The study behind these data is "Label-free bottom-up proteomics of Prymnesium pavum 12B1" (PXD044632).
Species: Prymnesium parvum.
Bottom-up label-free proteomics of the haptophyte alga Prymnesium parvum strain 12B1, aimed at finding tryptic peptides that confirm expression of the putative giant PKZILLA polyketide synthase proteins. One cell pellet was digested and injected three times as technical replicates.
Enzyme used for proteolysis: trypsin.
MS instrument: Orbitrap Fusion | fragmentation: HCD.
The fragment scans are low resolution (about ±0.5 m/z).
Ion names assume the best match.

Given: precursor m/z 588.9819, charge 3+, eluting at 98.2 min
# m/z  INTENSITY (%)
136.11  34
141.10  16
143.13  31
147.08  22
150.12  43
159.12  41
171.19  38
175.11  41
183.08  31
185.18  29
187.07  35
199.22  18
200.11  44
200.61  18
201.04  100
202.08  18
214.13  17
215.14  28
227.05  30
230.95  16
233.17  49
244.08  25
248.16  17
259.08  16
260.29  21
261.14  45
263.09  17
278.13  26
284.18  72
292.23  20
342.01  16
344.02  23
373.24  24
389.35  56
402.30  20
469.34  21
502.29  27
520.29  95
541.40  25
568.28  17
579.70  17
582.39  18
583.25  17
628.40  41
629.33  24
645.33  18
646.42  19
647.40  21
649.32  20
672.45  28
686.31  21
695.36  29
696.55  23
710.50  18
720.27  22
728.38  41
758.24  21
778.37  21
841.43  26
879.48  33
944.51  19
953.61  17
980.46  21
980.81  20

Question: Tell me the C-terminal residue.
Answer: K, that is, lysine.

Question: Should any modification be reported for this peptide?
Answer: No, there is none to report.

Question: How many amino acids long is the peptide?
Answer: 15 residues long.

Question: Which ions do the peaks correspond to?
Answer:
136.11: imm Y
143.13: a2
147.08: y1
171.19: b2
260.29: y2
284.18: b3
502.29: y4-H2O
520.29: y4
649.32: y5
778.37: y6
879.48: y7
980.46: y8

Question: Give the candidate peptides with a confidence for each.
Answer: VALPYQITTEEPYLK
Match probability: 0.99

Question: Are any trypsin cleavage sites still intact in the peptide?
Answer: No, none.